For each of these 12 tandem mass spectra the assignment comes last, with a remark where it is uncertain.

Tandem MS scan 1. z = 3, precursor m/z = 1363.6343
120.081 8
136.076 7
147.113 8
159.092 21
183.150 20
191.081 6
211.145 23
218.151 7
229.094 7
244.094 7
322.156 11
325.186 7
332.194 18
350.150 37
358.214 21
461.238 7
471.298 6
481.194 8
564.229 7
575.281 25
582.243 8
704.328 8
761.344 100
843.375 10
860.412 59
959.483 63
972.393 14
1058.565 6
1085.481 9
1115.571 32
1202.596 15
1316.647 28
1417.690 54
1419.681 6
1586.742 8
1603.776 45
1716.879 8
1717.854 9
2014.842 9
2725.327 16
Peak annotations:
147.113	y1 +K
218.151	y2 +A
332.194	y3 +N
461.238	y4 +E
575.281	y5 +N
704.328	y6 +E
761.344	y7 +G
860.412	y8 +V
959.483	y9 +V
1058.565	y10 +V
1115.571	y11 +G
1202.596	y12 +S
1316.647	y13 +N
1417.690	y14 +T
1603.776	y15 +W
1716.879	y16 +L
350.150	b2 +YW
481.194	b3 +M
582.243	b4 +T
972.393	b7 +FNE
1085.481	b8 +I
2014.842	b16
843.375	y8-17
1586.742	y15-17
564.229	b4-18
322.156	a2
183.150	internal-PL-28
211.145	internal-PL
229.094	internal-NN
244.094	internal-NE
325.186	internal-NPL
358.214	internal-PLF
471.298	internal-PLFL
120.081	immonium F
136.076	immonium Y
159.092	immonium W
Candidate peptides:
#1 YWMTFNEINNQMDVNNPLFLWTNSGVVVGENENAK as its M+1 isotope (75%)
#2 YWMTFNEINN[Deamidated]QMDVNNPLFLWTNSGVVVGENENAK (5%)
#3 YWMTFNEINNQMDVN[Deamidated]NPLFLWTNSGVVVGENENAK (5%)
#4 YWMTFNEINNQMDVNN[Deamidated]PLFLWTNSGVVVGENENAK (5%)

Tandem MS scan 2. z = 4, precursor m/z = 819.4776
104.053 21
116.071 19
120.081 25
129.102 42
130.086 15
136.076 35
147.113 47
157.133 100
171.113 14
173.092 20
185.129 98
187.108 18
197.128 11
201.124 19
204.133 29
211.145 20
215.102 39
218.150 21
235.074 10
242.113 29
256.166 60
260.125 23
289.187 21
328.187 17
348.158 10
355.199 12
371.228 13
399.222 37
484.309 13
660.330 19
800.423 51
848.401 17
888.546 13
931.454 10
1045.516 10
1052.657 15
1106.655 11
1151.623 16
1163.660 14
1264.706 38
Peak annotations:
147.113	y1 +K
218.150	y2 +A
289.187	y3 +A
1052.657	y10
185.129	b2 +AL
256.166	b3 +A
399.222	b4 +E[Methyl]
129.102	y1-18
130.086	y1-17
201.124	y2-17
157.133	a2
371.228	a4
171.113	internal-GL
187.108	internal-SV
197.128	internal-PV
211.145	internal-LP
215.102	internal-AE[Methyl]
235.074	internal-SM[Oxidation]
328.187	internal-LAE[Methyl]
348.158	internal-LSM[Oxidation]
104.053	immonium M
Candidate peptides:
#1 ALAE[Methyl]LPSREGLLSM[Oxidation]LLSVLQAPVRNLALAAK (35%)
#2 something unlisted (65%)

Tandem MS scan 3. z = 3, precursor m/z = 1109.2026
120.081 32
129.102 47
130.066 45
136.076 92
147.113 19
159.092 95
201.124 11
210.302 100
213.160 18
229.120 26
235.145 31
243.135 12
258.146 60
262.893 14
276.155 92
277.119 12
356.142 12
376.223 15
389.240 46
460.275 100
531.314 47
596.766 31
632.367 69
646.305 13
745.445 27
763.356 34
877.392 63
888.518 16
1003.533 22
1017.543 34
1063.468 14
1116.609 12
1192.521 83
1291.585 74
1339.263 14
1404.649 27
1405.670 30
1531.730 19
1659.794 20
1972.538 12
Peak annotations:
147.113	y1 +K
276.155	y2 +E
389.240	y3 +I
460.275	y4 +A
531.314	y5 +A
632.367	y6 +T
745.445	y7 +L
1003.533	y9 +EE
1116.609	y10 +I
1659.794	y15
763.356	b6
877.392	b7 +N
1063.468	b8 +W
1192.521	b9 +E
596.766	b9^2
1291.585	b10 +V
646.305	b10^2
1404.649	b11 +L
129.102	y1-18
258.146	y2-18
130.066	y2-17^2
201.124	internal-EV-28
213.160	internal-VL
229.120	internal-EV
243.135	internal-VE[Methyl]
277.119	internal-FE
376.223	internal-VLY
120.081	immonium F
136.076	immonium Y
159.092	immonium W
Candidate peptides:
#1 QRFEAMNWEVLYVE[Methyl]DGNNIEELTAAIEK (35%)
#2 QRFEAMNWEVLYVEDGNNIEE[Methyl]LTAAIEK (30%)
#3 QRFEAMNWEVLYVED[Methyl]GNNIEELTAAIEK (20%)
#4 something unlisted (15%)

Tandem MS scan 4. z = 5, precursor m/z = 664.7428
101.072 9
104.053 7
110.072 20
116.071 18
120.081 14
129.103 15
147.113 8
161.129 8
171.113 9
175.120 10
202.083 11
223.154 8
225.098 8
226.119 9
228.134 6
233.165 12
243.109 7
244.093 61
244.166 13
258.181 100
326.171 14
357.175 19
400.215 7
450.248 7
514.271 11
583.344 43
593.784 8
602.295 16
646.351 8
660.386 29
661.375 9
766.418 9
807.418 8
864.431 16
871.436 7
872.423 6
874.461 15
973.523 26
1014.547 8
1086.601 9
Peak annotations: -
Candidate peptides: no peptide assigned

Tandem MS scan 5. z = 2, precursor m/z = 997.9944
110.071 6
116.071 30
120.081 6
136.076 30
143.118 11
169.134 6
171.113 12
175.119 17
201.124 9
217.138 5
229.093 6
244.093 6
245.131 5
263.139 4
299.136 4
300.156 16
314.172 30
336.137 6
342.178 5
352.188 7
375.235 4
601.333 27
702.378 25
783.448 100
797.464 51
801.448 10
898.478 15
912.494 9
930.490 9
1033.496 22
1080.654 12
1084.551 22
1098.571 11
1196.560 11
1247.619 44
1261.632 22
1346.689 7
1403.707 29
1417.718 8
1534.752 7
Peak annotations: -
Candidate peptides: no confident match

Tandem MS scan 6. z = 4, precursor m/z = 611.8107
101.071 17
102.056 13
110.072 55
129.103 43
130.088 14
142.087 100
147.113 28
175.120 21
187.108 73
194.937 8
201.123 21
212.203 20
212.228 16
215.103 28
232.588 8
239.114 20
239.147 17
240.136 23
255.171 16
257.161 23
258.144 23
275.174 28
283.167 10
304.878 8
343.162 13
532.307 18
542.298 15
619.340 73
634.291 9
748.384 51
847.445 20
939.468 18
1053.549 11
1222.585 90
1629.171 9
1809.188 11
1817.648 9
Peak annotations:
147.113	y1 +K
275.174	y2 +Q
532.307	y5 +GTV
619.340	y6 +S
748.384	y7 +E
847.445	y8 +V
215.103	b2 +DV
343.162	b3 +Q
542.298	b5 +KA
939.468	b9
129.103	y1-18
130.088	y1-17
257.161	y2-18
258.144	y2-17
187.108	a2
201.123	internal-TV
101.071	immonium Q
102.056	immonium E
110.072	immonium H
Candidate peptides:
#1 DVQKAPN[Deamidated]GQHVHEGVVESGTVQK (85%)
#2 something unlisted (15%)
Formula: C103H166N32O37; Error: +1.9 ppm

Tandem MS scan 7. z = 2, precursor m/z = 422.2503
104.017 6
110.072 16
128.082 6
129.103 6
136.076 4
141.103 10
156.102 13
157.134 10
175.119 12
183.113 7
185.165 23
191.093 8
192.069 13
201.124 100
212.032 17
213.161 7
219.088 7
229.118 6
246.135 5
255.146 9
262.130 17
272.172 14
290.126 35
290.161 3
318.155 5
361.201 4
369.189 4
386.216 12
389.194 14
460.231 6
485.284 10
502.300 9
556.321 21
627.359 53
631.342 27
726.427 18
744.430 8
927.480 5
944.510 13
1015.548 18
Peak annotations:
175.119	y1 +R
502.300	y4 +LDV
631.342	y5 +E
744.430	y6 +I
213.161	b2 +VI
185.165	a2
Candidate peptides:
#1 VIELDVR (35%)
#2 VLEAIE[Methyl]R (25%)
#3 something unlisted (40%)

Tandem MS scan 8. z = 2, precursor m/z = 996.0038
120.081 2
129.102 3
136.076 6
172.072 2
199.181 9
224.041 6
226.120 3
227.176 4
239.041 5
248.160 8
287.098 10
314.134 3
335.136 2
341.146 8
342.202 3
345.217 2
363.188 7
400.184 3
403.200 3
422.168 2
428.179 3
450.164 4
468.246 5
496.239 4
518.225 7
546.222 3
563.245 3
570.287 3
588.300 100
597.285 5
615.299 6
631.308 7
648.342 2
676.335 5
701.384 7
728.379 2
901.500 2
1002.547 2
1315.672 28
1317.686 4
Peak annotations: -
Candidate peptides: not identified

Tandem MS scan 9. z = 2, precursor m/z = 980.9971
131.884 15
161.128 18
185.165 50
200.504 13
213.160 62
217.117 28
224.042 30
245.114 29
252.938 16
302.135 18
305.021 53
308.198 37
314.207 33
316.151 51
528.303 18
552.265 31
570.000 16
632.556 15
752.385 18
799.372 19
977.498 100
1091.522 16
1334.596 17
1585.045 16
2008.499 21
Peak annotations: -
Candidate peptides: no peptide assigned

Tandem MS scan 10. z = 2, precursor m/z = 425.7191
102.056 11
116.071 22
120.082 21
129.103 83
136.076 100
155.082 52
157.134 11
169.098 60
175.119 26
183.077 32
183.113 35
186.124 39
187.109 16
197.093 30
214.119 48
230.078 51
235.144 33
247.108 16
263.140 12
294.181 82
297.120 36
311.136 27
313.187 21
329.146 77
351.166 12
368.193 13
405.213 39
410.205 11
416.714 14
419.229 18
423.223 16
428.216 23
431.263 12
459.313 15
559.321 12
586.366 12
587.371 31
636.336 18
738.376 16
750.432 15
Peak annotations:
294.181	y2 +FK
423.223	y3 +E
636.336	y5 +NV
329.146	b3 +E[Methyl]AN
428.216	b4 +V
129.103	y1-18
405.213	y3-18
197.093	b2-18
311.136	b3-18
410.205	b4-18
116.071	a1
187.109	a2
416.714	prec-18^2
102.056	immonium E
120.082	immonium F
Candidate peptides:
#1 E[Methyl]ANVEFK (90%)
Formula: C38H59N9O13; Error: +0.5 ppm

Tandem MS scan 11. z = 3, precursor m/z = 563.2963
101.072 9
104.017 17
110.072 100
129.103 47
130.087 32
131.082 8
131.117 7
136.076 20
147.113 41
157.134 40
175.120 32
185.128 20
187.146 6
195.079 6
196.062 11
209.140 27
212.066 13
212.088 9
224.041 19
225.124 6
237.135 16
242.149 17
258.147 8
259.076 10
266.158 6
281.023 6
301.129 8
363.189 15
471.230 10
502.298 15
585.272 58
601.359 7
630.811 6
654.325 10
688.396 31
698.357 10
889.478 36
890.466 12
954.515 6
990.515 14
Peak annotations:
175.120	y1 +R
502.298	y4 +E[Methyl]IA
601.359	y5 +V
688.396	y6 +S
990.515	y9 +SSQ
471.230	b4
585.272	b5 +N
698.357	b6 +I
101.072	immonium Q
Candidate peptides:
#1 RNAENISSQSVE[Methyl]IAR (85%)
#2 something unlisted (15%)
Formula: C68H118N24O26; Error: +1.3 ppm

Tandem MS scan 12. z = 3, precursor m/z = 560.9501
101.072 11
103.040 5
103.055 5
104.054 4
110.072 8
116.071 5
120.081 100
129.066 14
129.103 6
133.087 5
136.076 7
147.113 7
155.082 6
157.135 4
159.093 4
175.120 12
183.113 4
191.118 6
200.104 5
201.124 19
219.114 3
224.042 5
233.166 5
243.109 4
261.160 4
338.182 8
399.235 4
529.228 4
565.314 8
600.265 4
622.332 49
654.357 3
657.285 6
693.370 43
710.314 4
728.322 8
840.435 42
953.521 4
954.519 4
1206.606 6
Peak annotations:
175.120	y1 +R
338.182	y2 +Y
565.314	y4 +NL
622.332	y5 +G
693.370	y6 +A
840.435	y7 +F
953.521	y8 +L
129.066	b2 +GA
200.104	b3 +A
657.285	b8
728.322	b9 +A
710.314	b9-18
101.072	a2
191.118	internal-FA-28
219.114	internal-FA
233.166	internal-LF-28
243.109	internal-AGN
261.160	internal-LF
120.081	immonium F
136.076	immonium Y
954.519	y8 isotope
Candidate peptides:
#1 GAAGGE[Methyl]EAALFAGNLYR (45%)
#2 GAAGGEE[Methyl]AALFAGNLYR (40%)
#3 something unlisted (15%)

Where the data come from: Organism(s): Bacillus subtilis subsp. subtilis str. 168. The proteins underwent trypsin digestion. The experiment used Q Exactive as its mass spectrometer.